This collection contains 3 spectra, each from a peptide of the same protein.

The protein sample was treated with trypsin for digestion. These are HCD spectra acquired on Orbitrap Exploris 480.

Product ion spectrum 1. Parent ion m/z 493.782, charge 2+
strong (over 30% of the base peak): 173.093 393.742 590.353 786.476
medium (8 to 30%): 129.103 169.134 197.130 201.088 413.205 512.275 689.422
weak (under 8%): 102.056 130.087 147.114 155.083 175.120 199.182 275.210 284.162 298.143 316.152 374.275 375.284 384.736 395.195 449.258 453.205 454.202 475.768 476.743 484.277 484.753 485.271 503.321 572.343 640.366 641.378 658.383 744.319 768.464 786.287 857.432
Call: AEPVSEVKK, high, 99%
Assignments: 393.742 [y7²⁺], 786.476 [y7], 173.093 [a2], 590.353 [y5], 201.088 [b2], 169.134 [int PV-CO], 129.103 [y1-H2O], 689.422 [y6], 197.130 [int PV], 413.205 [int EPVS], 512.275 [int PVSEV], 102.056 [Imm-E], 449.258 [y8-H2O²⁺], 147.114 [y1], 384.736 [y7-H2O²⁺], 640.366 [int PVSEVK], 275.210 [y2], 374.275 [y3], 316.152 [int VSE], 130.087 [y1-NH3], 768.464 [y7-H2O], 572.343 [y5-H2O], 284.162 [int PVS], 503.321 [y4], 485.271 [precursor-NH3²⁺], 298.143 [b3]

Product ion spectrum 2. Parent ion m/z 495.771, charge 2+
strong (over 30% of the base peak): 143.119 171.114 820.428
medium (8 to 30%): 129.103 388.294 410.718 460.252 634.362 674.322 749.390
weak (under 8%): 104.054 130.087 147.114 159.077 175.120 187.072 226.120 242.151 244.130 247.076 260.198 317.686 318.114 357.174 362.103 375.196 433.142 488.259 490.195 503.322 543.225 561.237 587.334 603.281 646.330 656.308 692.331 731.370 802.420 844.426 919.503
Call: AVADMDKLK, high, 99%
Assignments: 820.428 [y7], 143.119 [a2], 171.114 [b2], 749.390 [y6], 634.362 [y5], 129.103 [y1-H2O], 410.718 [y7²⁺], 388.294 [y3], 460.252 [y8²⁺], 433.142 [int ADMD], 503.322 [y4], 147.114 [y1], 244.130 [int DK], 802.420 [y7-H2O], 242.151 [b3], 919.503 [y8], 260.198 [y2], 130.087 [y1-NH3], 187.072 [int AD], 488.259 [int MDKL], 375.196 [y6²⁺], 104.054 [Imm-M], 247.076 [int DM], 844.426 [b8], 159.077 [int AD-CO], 317.686 [y5²⁺], 362.103 [int DMD], 318.114 [int ADM]

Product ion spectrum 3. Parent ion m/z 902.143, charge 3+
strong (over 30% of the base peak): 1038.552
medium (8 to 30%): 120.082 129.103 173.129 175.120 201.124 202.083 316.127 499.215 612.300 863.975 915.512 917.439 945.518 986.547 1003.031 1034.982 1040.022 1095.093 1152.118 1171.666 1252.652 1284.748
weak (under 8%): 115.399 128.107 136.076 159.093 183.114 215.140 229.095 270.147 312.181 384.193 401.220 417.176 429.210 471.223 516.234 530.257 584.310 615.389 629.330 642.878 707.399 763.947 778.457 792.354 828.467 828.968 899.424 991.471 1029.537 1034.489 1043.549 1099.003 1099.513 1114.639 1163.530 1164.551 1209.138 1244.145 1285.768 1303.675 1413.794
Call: VTSNNIADYAELELGKAHYVVLER, high, 99%
Assignments: 1038.552 [y18²⁺], 1003.031 [y17²⁺], 945.518 [y16²⁺], 1252.652 [y22²⁺], 1095.093 [y19²⁺], 1171.666 [y10], 173.129 [a2], 1152.118 [y20²⁺], 986.547 [y8], 201.124 [b2], 863.975 [y15²⁺], 499.215 [b5-NH3], 915.512 [y7], 175.120 [y1], 316.127 [int SNN], 612.300 [b6-NH3], 1284.748 [y11], 202.083 [int SN], 828.968 [y14²⁺+i], 1413.794 [y12], 629.330 [b6], 778.457 [y6], 1209.138 [y21²⁺], 763.947 [y13²⁺], 1114.639 [y9], 828.467 [y14²⁺], 183.114 [b2-H2O], 270.147 [b3-H2O], 384.193 [b4-H2O], 229.095 [int NN], 707.399 [y12²⁺], 642.878 [y11²⁺], 615.389 [y5], 429.210 [int SNNI], 1244.145 [y22-NH3²⁺], 417.176 [int TSNN], 136.076 [Imm-Y], 1029.537 [y18-H2O²⁺]

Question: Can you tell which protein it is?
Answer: Lipoprotein (C3Y92_02590, A0A4P6HIH3, Solidesulfovibrio carbinolicus).

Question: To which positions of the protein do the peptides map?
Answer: VTSNNIADYAELELGKAHYVVLER (70-93), AEPVSEVKK (137-145), AVADMDKLK (243-251).

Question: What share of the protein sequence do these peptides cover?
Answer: A total of 42 of 251 residues (17%).